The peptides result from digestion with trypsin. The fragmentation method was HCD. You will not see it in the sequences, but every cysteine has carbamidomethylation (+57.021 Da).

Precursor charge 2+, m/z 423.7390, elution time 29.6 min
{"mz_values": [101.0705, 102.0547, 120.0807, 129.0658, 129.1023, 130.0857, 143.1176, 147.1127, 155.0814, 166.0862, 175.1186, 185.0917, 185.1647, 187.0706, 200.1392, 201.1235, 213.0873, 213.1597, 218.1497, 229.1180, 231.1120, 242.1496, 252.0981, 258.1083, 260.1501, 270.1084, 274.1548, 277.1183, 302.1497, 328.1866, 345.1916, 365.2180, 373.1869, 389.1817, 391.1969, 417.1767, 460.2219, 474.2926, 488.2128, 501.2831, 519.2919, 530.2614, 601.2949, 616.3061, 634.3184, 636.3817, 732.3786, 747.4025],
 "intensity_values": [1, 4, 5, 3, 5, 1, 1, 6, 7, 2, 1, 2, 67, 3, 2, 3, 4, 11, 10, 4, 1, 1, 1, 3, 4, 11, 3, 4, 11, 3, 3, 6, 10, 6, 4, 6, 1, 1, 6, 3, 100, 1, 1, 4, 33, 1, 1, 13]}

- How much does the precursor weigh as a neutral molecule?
  Evaluating 2 × (m/z − 1.00728) gives 845.463 Da.

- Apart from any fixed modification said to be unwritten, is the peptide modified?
  None to report.

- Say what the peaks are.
  147.1127 y1+ +K; 218.1497 y2+ +A; 365.2180 y3+ +F; 519.2919 y5+ +PG; 260.1501 y5++; 634.3184 y6+ +D; 747.4025 y7+ +I; 213.1597 b2+ +VI; 328.1866 b3+ +D; 129.1023 y1-H2O+; 130.0857 y1-NH3+; 200.1392 y2-H2O+; 201.1235 y2-NH3+; 616.3061 y6-H2O+; 185.1647 a2+; 155.0814 internal PG; 185.0917 internal DP-CO; 213.0873 internal DP; 229.1180 internal ID; 270.1084 internal DPG; 302.1497 internal PGF; 373.1869 internal PGFA; 417.1767 internal DPGF; 120.0807 Imm-F

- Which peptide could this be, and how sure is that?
  - VIDPGFAK, very high, 99%